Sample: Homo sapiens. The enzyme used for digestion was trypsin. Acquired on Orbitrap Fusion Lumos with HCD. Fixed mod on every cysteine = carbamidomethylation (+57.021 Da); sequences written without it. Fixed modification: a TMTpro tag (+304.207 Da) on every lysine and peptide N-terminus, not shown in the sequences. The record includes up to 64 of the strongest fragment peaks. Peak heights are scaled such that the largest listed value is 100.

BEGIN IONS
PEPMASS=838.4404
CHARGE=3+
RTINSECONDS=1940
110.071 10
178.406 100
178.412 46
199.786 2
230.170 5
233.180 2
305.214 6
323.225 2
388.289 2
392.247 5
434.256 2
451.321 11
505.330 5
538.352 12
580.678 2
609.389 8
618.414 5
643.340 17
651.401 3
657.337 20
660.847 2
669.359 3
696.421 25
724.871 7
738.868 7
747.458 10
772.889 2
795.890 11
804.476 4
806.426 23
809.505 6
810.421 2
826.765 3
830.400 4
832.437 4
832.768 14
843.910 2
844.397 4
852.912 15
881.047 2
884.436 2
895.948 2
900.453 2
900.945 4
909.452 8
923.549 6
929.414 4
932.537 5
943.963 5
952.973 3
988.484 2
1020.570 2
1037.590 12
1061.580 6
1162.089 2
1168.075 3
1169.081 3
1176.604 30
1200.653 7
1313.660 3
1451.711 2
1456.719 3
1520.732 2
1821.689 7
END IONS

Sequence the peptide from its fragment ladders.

The precursor's neutral mass is 2512.299 Da, given m/z 838.4404 and charge 3+.

In the y series, reading runs from the C-terminus and begins at water plus a proton (19.018):
y1 451.321: +432.303 = K(+304.21)
y2 538.352: +87.031 = S
y3 609.389: +71.037 = A
y4 696.421: +87.032 = S
y5 809.505: +113.084 = L/I
y6 923.549: +114.044 = N
y7 1037.590: +114.041 = N
y8 1200.653: +163.063 = Y
From: last y ion; to: whole peptide (MH+); difference: 1312.65 = an unresolved gap

Starting from a proton (1.007), the b series reads from the N-terminus:
b1 392.247: +391.240 = S with the terminal +304.21
b2 505.330: +113.083 = L/I
b3 618.414: +113.084 = L/I
b4 747.458: +129.044 = E
b5 804.476: +57.018 = G
b6 932.537: +128.061 = Q
b7 1061.580: +129.043 = E
b8 1176.604: +115.024 = D
b9 1313.660: +137.056 = H

matched_peptide = SLLEGQEDHYNNLSASK; calculated_mass = 2512.305 Da. Caveat: nothing in these steps tells L from I.

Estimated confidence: secure, 99%
Peak identities:
451.321: y1
538.352: y2
609.389: y3
696.421: y4
809.505: y5
923.549: y6
1037.590: y7
1200.653: y8
669.359: y9^2+
392.247: b1
505.330: b2
618.414: b3
747.458: b4
804.476: b5
932.537: b6
1061.580: b7
1176.604: b8
1313.660: b9
657.337: b9^2+
738.868: b10^2+
795.890: b11^2+
852.912: b12^2+
909.452: b13^2+
952.973: b14^2+
988.484: b15^2+
1020.570: y7-NH3
660.847: y9-NH3^2+
843.910: b12-H2O^2+
844.397: b12-NH3^2+
900.453: b13-H2O^2+
900.945: b13-NH3^2+
943.963: b14-H2O^2+
832.437: parent-H2O^3+
832.768: parent-NH3^3+
110.071: immonium H
305.214: whole tag